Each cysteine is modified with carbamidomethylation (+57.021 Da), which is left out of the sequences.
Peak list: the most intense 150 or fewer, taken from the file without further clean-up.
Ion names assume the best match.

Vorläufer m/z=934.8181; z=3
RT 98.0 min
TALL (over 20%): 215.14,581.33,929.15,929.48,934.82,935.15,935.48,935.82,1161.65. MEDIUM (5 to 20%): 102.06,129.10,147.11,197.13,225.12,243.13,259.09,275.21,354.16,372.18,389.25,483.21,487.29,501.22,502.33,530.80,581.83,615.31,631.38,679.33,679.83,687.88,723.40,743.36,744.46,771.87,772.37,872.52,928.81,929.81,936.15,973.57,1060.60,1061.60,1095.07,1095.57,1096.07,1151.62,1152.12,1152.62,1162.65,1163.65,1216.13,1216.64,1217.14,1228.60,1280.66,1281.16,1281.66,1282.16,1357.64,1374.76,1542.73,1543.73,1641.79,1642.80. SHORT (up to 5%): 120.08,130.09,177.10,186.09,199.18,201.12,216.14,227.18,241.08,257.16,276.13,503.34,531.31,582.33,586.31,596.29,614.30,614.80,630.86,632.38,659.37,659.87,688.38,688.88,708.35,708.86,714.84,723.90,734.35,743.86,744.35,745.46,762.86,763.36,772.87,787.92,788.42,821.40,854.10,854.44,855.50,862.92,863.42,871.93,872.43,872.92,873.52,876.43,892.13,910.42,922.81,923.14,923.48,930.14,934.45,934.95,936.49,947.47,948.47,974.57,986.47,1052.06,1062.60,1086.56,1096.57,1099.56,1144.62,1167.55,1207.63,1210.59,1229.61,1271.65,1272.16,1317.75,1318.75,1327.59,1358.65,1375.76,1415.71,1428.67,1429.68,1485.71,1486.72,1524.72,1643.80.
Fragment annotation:
  102.06 a1
  129.10 y1-H2O
  130.09 y1-NH3
  147.11 y1
  186.09 AGG internal
  201.12 LS internal
  215.14 a2
  216.14 a2 isotope
  225.12 b2-H2O
  241.08 EE-H2O internal
  243.13 b2
  259.09 EE internal
  275.21 y2
  354.16 b3-H2O
  372.18 b3
  389.25 y3
  483.21 b4-H2O
  487.29 y8 2+
  501.22 b4
  502.33 y4
  503.34 y4 isotope
  530.80 y9 2+
  531.31 y9 2+ isotope
  581.33 y10 2+
  581.83 y10 2+ isotope
  582.33 y10 2+ 2nd isotope
  586.31 a5
  596.29 b5-H2O
  614.30 b5
  614.80 b10 2+
  630.86 y11 2+
  631.38 y5
  632.38 y5 isotope
  659.37 y12 2+
  659.87 y12 2+ isotope
  679.33 b11 2+
  679.83 b11 2+ isotope
  687.88 y13 2+
  688.38 y13 2+ isotope
  688.88 y13 2+ 2nd isotope
  714.84 b12 2+
  723.40 y14 2+
  723.90 y14 2+ isotope
  734.35 b13-H2O 2+
  743.36 b13 2+
  743.86 b13 2+ isotope
  744.35 b13 2+ 2nd isotope
  744.46 y6
  745.46 y6 isotope
  762.86 b14-H2O 2+
  763.36 b14-H2O 2+ isotope
  771.87 b14 2+
  772.37 b14 2+ isotope
  772.87 b14 2+ 2nd isotope
  787.92 y15 2+
  788.42 y15 2+ isotope
  821.40 b15 2+
  854.10 y23 3+
  854.44 y23 3+ isotope
  862.92 b16-H2O 2+
  863.42 b16-H2O 2+ isotope
  871.93 b16 2+
  872.43 b16 2+ isotope
  872.52 y7
  872.92 b16 2+ 2nd isotope
  873.52 y7 isotope
  928.81 precursor-H2O 3+
  929.15 precursor-NH3 3+
  929.48 precursor-NH3 3+ isotope
  929.81 precursor-NH3 3+ 2nd isotope
  930.14 precursor-NH3 3+ 3rd isotope
  934.82 precursor 3+
  935.15 precursor 3+ isotope
  935.48 precursor 3+ 2nd isotope
  935.82 precursor 3+ 3rd isotope
  973.57 y8
  974.57 y8 isotope
  986.47 b8
  1060.60 y9
  1061.60 y9 isotope
  1062.60 y9 2nd isotope
  1086.56 y20-NH3 2+
  1095.07 y20 2+
  1095.57 y20 2+ isotope
  1096.07 y20 2+ 2nd isotope
  1096.57 y20 2+ 3rd isotope
  1099.56 b9
  1144.62 y10-NH3
  1151.62 y21 2+
  1152.12 y21 2+ isotope
  1152.62 y21 2+ 2nd isotope
  1161.65 y10
  1162.65 y10 isotope
  1163.65 y10 2nd isotope
  1207.63 y22-NH3 2+
  1210.59 b10-H2O
  1216.13 y22 2+
  1216.64 y22 2+ isotope
  1217.14 y22 2+ 2nd isotope
  1228.60 b10
  1229.61 b10 isotope
  1271.65 y23-H2O 2+
  1272.16 y23-H2O 2+ isotope
  1280.66 y23 2+
  1281.16 y23 2+ isotope
  1281.66 y23 2+ 2nd isotope
  1282.16 y23 2+ 3rd isotope
  1317.75 y12
  1318.75 y12 isotope
  1357.64 b11
  1358.65 b11 isotope
  1374.76 y13
  1375.76 y13 isotope
  1428.67 b12
  1429.68 b12 isotope
  1485.71 b13
  1486.72 b13 isotope
  1524.72 b14-H2O
  1542.73 b14
  1543.73 b14 isotope
  1641.79 b15
  1642.80 b15 isotope
  1643.80 b15 2nd isotope
Ranking: {"ELEELSERLEEAGGVTSTQIELNKK": "99%"}
Modified residues: none
Monoisotopic mass: 2801.4294 Da
Error: +1.1 ppm
Species: Homo sapiens
Neutral mass: 2801.432 Da

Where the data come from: The biological material was derived from Homo sapiens. Cell proteome digests analysed on a Q Exactive Plus, either as one unfractionated run or after strong cation exchange (SCX) peptide fractionation. Digestion: trypsin. Fragmentation used: HCD.